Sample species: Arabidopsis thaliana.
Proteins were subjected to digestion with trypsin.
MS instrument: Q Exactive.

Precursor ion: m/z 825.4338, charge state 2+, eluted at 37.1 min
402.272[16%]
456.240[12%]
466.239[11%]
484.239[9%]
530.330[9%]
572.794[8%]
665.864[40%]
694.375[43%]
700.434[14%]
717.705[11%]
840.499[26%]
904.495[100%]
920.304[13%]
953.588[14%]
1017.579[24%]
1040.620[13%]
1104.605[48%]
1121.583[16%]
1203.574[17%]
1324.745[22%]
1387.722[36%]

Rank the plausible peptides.
YVGPESIGM[+15.9949]GIQAAIK
How sure: very strong

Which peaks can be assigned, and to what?
mz,ion
402.272,y4
484.239,int(PESIG)
530.330,y5
665.864,y13(2+)
694.375,y14(2+)
700.434,y7
840.499,y9-64
904.495,y9
1017.579,y10
1040.620,y11-64
1104.605,y11
1387.722,y14

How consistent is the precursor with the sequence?
The deviation from the calculated m/z of 825.4320 is +2.2 ppm.

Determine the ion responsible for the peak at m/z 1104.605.
m/z 1104.605 is y11: the last 11 residues (SIGMGIQAAIK), charge 1+.